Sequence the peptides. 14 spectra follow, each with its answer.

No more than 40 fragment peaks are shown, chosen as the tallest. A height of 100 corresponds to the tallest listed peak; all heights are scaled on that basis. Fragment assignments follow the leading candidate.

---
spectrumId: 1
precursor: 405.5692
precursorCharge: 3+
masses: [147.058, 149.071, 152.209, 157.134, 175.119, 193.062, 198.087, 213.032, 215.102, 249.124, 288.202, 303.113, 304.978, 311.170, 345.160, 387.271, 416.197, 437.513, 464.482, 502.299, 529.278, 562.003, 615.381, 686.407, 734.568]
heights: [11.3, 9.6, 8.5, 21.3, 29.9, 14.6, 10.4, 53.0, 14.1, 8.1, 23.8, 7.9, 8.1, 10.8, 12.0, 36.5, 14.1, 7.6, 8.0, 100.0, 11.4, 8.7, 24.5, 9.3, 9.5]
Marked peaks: 175.12 -> y1, 215.10 -> DV internal, 288.20 -> y2, 303.11 -> GC[+71.0371]A internal, 345.16 -> b3, 387.27 -> y3, 416.20 -> b4, 502.30 -> y4, 529.28 -> b5, 615.38 -> y5
Call: IGC[+71.0371]AIAIDVLR
ID confidence: good
Other possibilities: none found

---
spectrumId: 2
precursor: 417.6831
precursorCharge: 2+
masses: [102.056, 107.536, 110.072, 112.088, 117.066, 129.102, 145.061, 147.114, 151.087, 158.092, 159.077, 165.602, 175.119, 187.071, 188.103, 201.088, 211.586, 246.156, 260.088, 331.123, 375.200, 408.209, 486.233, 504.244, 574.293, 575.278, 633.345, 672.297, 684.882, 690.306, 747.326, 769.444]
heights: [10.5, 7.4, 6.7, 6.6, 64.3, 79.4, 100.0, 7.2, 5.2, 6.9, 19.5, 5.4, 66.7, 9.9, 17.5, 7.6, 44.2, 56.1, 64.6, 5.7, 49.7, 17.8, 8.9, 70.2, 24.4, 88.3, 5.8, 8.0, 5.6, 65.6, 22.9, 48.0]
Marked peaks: 102.06 -> immonium E, 112.09 -> immonium R-NH3, 117.07 -> a2, 145.06 -> b2, 158.09 -> y1-NH3, 159.08 -> DA-CO internal, 175.12 -> y1, 187.07 -> DA internal, 201.09 -> AE internal, 246.16 -> y2, 260.09 -> b3, 331.12 -> b4, 375.20 -> y3, 486.23 -> y4-H2O, 504.24 -> y4, 575.28 -> y5, 672.30 -> y6-H2O, 690.31 -> y6, 747.33 -> y7
Call: SGDAEEAR
ID confidence: firm
Other possibilities: none found
Formula: C31H51N11O16; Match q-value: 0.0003

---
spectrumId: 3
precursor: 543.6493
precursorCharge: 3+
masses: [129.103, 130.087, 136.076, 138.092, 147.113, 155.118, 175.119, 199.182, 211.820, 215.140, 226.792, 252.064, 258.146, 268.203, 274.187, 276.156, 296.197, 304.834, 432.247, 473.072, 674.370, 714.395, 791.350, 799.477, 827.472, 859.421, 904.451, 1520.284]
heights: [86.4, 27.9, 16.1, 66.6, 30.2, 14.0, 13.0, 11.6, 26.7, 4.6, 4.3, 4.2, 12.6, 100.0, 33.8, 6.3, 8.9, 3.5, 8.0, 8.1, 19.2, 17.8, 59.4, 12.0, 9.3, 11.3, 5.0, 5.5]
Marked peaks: 129.10 -> y1-H2O, 130.09 -> y1-NH3, 147.11 -> y1, 258.15 -> y2-H2O, 276.16 -> y2, 432.25 -> y4, 674.37 -> y6, 714.40 -> b8, 799.48 -> a9, 827.47 -> b9
Call: IRGAGTGTIKIEGVEK
ID confidence: good
Other possibilities: none found
Formula: C70H125N21O23; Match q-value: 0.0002

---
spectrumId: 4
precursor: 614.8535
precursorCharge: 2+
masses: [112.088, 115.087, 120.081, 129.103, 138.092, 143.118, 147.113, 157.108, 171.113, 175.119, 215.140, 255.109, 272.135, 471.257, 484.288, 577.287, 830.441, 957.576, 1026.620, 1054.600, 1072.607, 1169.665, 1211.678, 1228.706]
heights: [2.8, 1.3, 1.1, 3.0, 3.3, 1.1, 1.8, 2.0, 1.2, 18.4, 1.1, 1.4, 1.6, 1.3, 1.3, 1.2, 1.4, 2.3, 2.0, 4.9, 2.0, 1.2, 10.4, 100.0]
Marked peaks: 112.09 -> immonium R-NH3, 157.11 -> y1-H2O, 175.12 -> y1, 255.11 -> b2-NH3, 272.14 -> b2, 484.29 -> b4, 957.58 -> y8, 1054.60 -> b9, 1072.61 -> y9, 1228.71 -> prec
Call: RDIVIQSLER
ID confidence: good
Other possibilities: none found
Formula: C52H93N17O17; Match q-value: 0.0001

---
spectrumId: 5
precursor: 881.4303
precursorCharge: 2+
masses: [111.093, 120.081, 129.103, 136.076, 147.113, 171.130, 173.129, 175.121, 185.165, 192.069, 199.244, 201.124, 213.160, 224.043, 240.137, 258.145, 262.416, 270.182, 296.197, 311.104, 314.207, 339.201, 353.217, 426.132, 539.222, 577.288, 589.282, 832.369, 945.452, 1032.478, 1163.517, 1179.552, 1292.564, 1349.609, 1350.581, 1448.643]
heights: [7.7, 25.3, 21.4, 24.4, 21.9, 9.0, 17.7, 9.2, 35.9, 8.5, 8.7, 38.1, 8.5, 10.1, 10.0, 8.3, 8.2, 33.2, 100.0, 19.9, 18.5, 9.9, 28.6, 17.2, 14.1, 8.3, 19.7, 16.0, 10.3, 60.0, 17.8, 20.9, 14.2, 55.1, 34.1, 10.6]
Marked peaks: 173.13 -> a2, 175.12 -> y1, 185.17 -> IV-CO internal, 201.12 -> b2, 213.16 -> IV internal, 270.18 -> IVG internal, 296.20 -> b3-H2O, 314.21 -> b3, 589.28 -> y4, 832.37 -> y6, 945.45 -> y7, 1032.48 -> y8, 1163.52 -> y9, 1292.56 -> y10, 1349.61 -> y11, 1448.64 -> y12
Call: ISIVGEMSINEWNNR
ID confidence: firm
Other possibilities: none found
Formula: C75H120N22O25S; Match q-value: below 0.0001

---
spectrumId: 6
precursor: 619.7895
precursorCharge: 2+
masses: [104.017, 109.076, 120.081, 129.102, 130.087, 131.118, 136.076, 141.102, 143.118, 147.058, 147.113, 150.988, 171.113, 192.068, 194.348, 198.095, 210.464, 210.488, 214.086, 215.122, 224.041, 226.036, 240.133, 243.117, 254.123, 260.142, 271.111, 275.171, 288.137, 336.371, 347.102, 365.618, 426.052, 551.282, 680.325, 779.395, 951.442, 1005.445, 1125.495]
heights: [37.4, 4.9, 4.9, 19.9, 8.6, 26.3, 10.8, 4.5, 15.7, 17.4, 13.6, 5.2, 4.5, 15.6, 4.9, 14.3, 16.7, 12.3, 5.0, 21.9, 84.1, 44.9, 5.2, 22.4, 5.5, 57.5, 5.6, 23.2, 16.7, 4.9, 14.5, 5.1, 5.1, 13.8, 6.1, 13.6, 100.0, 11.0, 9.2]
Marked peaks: 120.08 -> immonium F, 129.10 -> y1-H2O, 130.09 -> y1-NH3, 147.11 -> y1, 260.14 -> a2, 275.17 -> y3, 288.14 -> b2, 347.10 -> C[+71.0371]GD internal, 551.28 -> y5, 680.33 -> y6, 779.40 -> y7, 951.44 -> y9, 1125.50 -> y10
Call: LC[+71.0371]GDVEFEGAK
ID confidence: good
Other possibilities: none found

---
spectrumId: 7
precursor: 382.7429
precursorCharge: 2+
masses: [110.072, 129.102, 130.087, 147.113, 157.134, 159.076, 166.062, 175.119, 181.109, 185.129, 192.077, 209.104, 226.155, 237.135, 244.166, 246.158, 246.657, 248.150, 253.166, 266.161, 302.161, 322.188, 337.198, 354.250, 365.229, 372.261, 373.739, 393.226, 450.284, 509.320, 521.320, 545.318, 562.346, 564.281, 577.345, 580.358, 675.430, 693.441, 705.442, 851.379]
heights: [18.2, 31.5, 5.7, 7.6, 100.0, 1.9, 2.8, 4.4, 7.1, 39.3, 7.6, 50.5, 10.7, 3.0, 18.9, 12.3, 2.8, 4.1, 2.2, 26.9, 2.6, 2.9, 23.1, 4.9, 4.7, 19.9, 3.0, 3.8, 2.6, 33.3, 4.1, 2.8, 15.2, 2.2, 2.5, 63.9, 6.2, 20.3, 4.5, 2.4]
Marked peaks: 110.07 -> immonium H, 129.10 -> y1-H2O, 130.09 -> y1-NH3, 147.11 -> y1, 157.13 -> a2, 181.11 -> AH-CO internal, 185.13 -> b2, 209.10 -> AH internal, 226.16 -> y2-H2O, 244.17 -> y2, 266.16 -> HK internal, 322.19 -> LAH internal, 337.20 -> AHK internal, 354.25 -> y3-H2O, 365.23 -> a4, 372.26 -> y3, 373.74 -> prec-H2O 2+, 393.23 -> b4, 450.28 -> LAHK internal, 509.32 -> y4, 521.32 -> b5, 580.36 -> y5, 693.44 -> y6
Call: ALAHKPK
ID confidence: firm
Other possibilities: none found
Formula: C35H61N11O8; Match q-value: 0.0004

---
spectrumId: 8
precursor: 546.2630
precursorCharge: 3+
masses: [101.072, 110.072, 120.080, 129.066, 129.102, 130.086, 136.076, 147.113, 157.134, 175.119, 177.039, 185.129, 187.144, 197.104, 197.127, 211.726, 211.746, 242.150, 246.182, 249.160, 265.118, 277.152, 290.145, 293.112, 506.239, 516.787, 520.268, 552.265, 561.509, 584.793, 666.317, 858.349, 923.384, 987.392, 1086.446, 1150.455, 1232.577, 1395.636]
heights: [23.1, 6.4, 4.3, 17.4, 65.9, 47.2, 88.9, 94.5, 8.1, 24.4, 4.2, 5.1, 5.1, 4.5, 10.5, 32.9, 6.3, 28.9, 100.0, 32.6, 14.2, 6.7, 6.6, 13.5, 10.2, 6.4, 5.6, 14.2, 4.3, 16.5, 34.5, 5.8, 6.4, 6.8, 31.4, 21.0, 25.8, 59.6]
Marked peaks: 101.07 -> a2, 129.07 -> b2, 129.10 -> y1-H2O, 130.09 -> y1-NH3, 136.08 -> immonium Y, 147.11 -> y1, 157.13 -> AI-CO internal, 185.13 -> AI internal, 242.15 -> b3, 246.18 -> y2, 265.12 -> YE-CO internal, 293.11 -> YE internal, 506.24 -> YEGR internal, 520.27 -> y10-CH4SO 2+, 552.27 -> y10 2+, 1232.58 -> y11, 1395.64 -> y12
Call: GAIYEGRPNGM[+15.9949]NDVK
ID confidence: good
Other possibilities: none found
Formula: C68H109N21O24S; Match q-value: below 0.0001

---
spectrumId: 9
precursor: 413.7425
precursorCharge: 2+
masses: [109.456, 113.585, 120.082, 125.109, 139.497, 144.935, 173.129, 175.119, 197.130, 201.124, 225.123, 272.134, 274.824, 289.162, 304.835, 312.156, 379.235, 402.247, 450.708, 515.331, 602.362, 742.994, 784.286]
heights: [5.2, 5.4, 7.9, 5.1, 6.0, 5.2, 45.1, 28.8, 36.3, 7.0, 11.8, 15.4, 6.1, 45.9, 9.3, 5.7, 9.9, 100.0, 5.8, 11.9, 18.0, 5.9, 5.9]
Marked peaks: 173.13 -> LS-CO internal, 175.12 -> y1, 197.13 -> a2, 201.12 -> LS internal, 225.12 -> b2, 272.13 -> y2-NH3, 289.16 -> y2, 312.16 -> b3, 402.25 -> y3, 515.33 -> y4, 602.36 -> y5
Call: [-17.0265]-QLSLLNR
ID confidence: firm
Other possibilities: none found
Formula: C36H63N11O11; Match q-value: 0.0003

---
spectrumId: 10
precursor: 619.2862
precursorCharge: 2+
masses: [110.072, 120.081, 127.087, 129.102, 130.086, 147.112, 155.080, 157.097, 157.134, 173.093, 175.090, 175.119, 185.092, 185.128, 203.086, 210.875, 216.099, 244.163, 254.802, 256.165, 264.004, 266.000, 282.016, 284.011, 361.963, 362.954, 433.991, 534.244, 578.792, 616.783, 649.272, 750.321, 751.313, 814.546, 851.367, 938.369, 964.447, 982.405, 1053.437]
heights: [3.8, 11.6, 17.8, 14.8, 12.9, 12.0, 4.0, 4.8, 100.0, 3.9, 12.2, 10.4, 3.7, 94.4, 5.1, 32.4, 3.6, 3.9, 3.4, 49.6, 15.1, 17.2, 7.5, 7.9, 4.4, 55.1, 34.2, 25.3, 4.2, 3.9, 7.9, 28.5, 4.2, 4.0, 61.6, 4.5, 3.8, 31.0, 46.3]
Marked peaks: 157.13 -> a2, 175.09 -> AM-CO internal, 175.12 -> y1, 185.13 -> b2, 203.09 -> AM internal, 256.17 -> b3, 534.24 -> y4, 649.27 -> y5, 750.32 -> y6, 851.37 -> y7, 982.41 -> y8, 1053.44 -> y9
Call: ALAMTTDC[+71.0371]NAR
ID confidence: good
Other possibilities: none found

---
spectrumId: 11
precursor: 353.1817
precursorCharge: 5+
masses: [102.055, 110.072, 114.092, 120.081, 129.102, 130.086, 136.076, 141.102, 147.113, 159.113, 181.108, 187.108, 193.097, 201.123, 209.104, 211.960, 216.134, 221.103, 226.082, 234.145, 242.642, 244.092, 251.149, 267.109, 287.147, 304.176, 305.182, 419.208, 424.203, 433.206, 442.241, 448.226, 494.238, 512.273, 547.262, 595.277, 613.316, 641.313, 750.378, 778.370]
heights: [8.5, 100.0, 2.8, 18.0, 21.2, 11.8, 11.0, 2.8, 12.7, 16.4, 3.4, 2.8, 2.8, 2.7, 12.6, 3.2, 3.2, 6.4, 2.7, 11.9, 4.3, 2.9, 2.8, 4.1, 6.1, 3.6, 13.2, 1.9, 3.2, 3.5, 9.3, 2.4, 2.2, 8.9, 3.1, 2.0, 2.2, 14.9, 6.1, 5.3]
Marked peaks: 102.06 -> immonium E, 110.07 -> immonium H, 120.08 -> immonium F, 129.10 -> y1-H2O, 130.09 -> y1-NH3, 147.11 -> y1, 159.11 -> SV-CO internal, 181.11 -> AH-CO internal, 187.11 -> SV internal, 209.10 -> AH internal, 216.13 -> y2-H2O, 226.08 -> EN-H2O internal, 234.15 -> y2, 244.09 -> EN internal, 251.15 -> LH internal, 267.11 -> HE internal, 287.15 -> b2-NH3, 304.18 -> b2, 305.18 -> y3, 424.20 -> b7-H2O 2+, 433.21 -> b7 2+, 442.24 -> y4, 494.24 -> ENLH internal, 512.27 -> b4, 547.26 -> b9 2+, 595.28 -> b10-H2O 2+, 613.32 -> a5, 641.31 -> b5, 750.38 -> a6, 778.37 -> b6
Call: FRAHEHSVENLHASK
ID confidence: firm
Other possibilities: none found
Formula: C76H116N26O23; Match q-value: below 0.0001

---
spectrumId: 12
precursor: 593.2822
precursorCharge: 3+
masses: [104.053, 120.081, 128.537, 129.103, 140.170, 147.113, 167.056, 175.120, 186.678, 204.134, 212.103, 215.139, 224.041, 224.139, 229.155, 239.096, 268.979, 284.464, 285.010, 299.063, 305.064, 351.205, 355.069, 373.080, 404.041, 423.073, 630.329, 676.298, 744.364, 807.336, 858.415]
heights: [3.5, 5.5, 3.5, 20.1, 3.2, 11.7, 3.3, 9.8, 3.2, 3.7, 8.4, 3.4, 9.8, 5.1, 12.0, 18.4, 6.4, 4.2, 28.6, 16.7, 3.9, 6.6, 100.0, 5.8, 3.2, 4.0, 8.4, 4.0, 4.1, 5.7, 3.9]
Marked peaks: 104.05 -> immonium M, 175.12 -> y1, 630.33 -> y6, 676.30 -> b6, 744.36 -> y7, 807.34 -> b7, 858.42 -> y8
Call: KGEM[+15.9949]VDMINNGNGQVR
ID confidence: good
Other possibilities: KGEMVDM[+15.9949]INNGNGQVR - speculative
These differ only in where the modification sits.
Formula: C70H120N24O26S2; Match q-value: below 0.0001

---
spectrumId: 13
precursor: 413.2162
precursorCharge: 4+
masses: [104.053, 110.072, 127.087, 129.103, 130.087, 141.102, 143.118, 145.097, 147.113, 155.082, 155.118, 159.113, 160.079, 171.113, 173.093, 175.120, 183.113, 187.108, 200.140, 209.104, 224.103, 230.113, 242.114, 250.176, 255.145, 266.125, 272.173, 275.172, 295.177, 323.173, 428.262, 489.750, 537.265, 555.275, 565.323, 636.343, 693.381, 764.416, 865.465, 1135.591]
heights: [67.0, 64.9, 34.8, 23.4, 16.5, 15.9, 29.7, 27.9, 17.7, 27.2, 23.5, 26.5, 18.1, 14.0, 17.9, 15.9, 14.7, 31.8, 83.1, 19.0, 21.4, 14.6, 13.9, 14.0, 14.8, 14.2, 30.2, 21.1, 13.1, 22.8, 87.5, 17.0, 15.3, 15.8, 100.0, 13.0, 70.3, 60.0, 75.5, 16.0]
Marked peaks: 104.05 -> immonium M, 110.07 -> immonium H, 127.09 -> a2, 145.10 -> TA-CO internal, 155.08 -> b2, 159.11 -> SV-CO internal, 173.09 -> TA internal, 175.12 -> y1, 187.11 -> SV internal, 209.10 -> AH internal, 224.10 -> b3-H2O, 230.11 -> TAG internal, 242.11 -> b3, 255.15 -> y2-NH3, 266.13 -> GAH internal, 272.17 -> y2, 323.17 -> b4-H2O, 428.26 -> y4, 489.75 -> y10-H2O 2+, 537.27 -> b6-H2O, 555.28 -> b6, 565.32 -> y5, 693.38 -> y7, 764.42 -> y8, 865.47 -> y9
Call: GPSVVDVMTAGAHGVPR
ID confidence: firm
Other possibilities: none found
Formula: C70H116N22O22S; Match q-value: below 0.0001

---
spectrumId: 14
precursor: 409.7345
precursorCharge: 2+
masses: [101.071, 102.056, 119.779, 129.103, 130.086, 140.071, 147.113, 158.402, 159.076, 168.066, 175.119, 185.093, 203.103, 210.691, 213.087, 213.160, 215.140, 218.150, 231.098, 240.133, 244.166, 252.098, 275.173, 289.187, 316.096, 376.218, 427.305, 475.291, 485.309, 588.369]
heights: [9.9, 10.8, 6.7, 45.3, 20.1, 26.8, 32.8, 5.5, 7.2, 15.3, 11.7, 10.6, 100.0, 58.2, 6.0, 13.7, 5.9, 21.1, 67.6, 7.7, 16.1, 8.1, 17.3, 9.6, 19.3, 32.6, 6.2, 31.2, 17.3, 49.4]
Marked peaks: 102.06 -> immonium E, 129.10 -> y1-H2O, 130.09 -> y1-NH3, 147.11 -> y1, 159.08 -> SA internal, 203.10 -> a2, 213.09 -> b2-H2O, 213.16 -> IV internal, 218.15 -> y2, 231.10 -> b2, 289.19 -> y3, 376.22 -> y4, 475.29 -> y5, 588.37 -> y6
Call: TEIVSAAK
ID confidence: firm
Other possibilities: none found
Formula: C35H63N9O13; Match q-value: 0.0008

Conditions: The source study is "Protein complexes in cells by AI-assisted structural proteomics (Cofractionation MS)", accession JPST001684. Taxon: Bacillus subtilis subsp. subtilis str. 168. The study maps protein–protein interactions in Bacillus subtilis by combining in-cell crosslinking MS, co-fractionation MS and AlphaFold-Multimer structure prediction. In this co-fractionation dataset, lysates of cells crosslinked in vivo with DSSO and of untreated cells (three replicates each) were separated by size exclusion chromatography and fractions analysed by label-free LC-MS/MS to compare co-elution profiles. Protease for the digest: trypsin. MS/MS acquired on Q Exactive.